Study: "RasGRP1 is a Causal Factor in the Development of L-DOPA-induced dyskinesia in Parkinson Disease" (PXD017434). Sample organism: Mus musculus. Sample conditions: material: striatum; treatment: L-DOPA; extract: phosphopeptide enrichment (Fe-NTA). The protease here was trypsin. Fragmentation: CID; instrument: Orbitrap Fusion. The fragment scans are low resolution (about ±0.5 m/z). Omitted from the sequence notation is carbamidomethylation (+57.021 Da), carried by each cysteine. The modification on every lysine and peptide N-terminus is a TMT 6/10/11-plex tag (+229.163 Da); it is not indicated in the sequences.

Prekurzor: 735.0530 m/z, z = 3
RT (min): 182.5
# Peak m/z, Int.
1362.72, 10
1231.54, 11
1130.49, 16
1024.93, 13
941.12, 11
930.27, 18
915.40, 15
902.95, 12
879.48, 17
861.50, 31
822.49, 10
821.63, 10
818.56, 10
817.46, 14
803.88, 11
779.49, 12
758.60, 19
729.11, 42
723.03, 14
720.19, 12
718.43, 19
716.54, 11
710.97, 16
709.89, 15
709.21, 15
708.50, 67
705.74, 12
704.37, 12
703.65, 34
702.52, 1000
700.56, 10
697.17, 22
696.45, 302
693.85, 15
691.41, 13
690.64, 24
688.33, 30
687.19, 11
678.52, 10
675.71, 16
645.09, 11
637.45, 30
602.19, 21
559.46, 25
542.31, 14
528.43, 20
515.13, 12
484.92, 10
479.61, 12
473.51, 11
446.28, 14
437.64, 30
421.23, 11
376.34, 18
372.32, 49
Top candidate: S(ph)KSMTAELEELASIR
How sure: 0.50
Lower-ranked matches: SKS(ph)MTAELEELASIR - 0.50
Too few site-determining ions to place the modification firmly.
From protein: SH3 and multiple ankyrin repeat domains protein 3 (Shank3, Q4ACU6)
Taxon: Mus musculus
Precursor neutral mass: 2202.137 Da
Peaks accounted for for the first candidate: 372.32 (b3-H3PO4++) | 437.64 (b4-H3PO4++) | 559.46 (y5) | 637.45 (b7++) | 688.33 (y6) | 702.52 (p-H3PO4+++) | 729.11 (p-H2O+++)